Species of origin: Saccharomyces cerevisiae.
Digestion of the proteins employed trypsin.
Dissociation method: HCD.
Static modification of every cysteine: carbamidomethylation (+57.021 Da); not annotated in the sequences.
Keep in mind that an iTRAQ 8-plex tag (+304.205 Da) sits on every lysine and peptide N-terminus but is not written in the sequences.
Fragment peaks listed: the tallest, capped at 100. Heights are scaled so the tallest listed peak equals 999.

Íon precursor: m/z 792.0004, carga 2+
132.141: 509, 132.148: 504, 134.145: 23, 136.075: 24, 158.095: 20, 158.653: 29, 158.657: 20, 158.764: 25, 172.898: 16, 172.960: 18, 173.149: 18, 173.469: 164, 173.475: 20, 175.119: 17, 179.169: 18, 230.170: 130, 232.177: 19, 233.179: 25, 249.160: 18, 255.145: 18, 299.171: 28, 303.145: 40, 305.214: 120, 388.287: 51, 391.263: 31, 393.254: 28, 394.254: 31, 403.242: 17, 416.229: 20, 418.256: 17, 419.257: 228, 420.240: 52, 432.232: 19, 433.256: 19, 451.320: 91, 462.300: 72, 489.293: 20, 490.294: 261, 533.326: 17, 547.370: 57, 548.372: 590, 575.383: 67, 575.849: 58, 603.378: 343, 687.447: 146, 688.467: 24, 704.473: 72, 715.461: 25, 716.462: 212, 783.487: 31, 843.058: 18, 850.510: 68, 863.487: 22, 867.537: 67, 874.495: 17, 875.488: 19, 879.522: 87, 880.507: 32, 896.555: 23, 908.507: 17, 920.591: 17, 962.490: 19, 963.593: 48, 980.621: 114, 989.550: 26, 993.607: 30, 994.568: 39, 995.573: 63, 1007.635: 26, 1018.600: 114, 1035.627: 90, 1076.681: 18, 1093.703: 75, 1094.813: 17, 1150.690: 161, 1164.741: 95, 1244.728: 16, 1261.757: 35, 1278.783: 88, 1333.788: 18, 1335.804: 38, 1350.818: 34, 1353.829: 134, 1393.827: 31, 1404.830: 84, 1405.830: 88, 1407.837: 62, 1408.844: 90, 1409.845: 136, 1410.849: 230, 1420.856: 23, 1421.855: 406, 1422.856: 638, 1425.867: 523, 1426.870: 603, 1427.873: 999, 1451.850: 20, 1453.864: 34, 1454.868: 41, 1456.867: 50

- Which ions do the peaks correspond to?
  imm(Y)	136.075
cleaved tag	305.214
a(1)	391.263
b(1)	419.257
internal-LYR	433.256
y(1)	451.320
a(2)	462.300
b(2)	490.294
y(2)	548.372
a(3)	575.383
b(3)	603.378
y(3)-NH3	687.447
a(4)	688.467
y(3)	704.473
b(4)	716.462
p-NH3++	783.487
y(4)-NH3	850.510
y(4)	867.537
b(5)	879.522
y(5)-NH3	963.593
y(5)	980.621
a(6)	1007.635
b(6)-NH3	1018.600
b(6)	1035.627
y(6)-NH3	1076.681
y(6)	1093.703
y(7)	1164.741

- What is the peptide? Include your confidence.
  NAILYRPK
Assignment confidence: very high, 99%

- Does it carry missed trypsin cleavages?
  None present.

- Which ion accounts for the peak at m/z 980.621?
  The ion at m/z 980.621 is y(5), corresponding to the last 5 residues (LYRPK), charge 1+.

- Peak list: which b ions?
  b1, b2, b3, b4, b5 and b6.

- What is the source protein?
  Serine hydroxymethyltransferase, cytosolic (SHM2, P37291), residues 180 to 187.